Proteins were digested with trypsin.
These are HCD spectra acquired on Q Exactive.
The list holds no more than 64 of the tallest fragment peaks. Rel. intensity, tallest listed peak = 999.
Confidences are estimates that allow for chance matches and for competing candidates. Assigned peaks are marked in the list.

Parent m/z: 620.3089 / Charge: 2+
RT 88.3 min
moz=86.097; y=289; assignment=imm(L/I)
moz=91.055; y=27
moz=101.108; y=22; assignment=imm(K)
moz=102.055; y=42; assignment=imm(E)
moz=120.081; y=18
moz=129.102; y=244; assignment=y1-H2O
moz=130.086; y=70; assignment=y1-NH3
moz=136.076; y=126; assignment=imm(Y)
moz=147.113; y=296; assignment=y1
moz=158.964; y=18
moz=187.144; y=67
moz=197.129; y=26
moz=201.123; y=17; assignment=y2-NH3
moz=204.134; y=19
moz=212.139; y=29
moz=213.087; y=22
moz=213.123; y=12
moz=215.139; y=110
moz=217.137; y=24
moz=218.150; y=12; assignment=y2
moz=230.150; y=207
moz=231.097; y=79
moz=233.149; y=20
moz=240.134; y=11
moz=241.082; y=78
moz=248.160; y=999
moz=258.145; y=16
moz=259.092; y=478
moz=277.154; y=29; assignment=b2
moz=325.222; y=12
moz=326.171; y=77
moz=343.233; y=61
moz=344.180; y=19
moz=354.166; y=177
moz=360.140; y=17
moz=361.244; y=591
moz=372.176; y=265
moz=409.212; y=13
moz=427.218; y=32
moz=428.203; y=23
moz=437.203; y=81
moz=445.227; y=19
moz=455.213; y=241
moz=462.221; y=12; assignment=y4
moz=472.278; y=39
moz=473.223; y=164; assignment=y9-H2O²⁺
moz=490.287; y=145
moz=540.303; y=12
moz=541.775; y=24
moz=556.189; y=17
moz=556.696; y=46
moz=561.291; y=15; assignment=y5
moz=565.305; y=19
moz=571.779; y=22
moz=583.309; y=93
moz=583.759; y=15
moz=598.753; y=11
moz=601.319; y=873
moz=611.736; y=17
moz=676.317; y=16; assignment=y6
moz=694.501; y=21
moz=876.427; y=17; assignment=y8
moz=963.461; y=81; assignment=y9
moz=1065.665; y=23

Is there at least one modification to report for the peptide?
Modifications to report: none.

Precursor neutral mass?
1238.603 Da, from (m/z − 1.00728) × 2.

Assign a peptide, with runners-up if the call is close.
YLSSLDVEDAK
Confidence: confident

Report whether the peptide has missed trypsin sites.
Zero missed sites.

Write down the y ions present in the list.
y1, y2, y4, y5, y6, y8 and y9.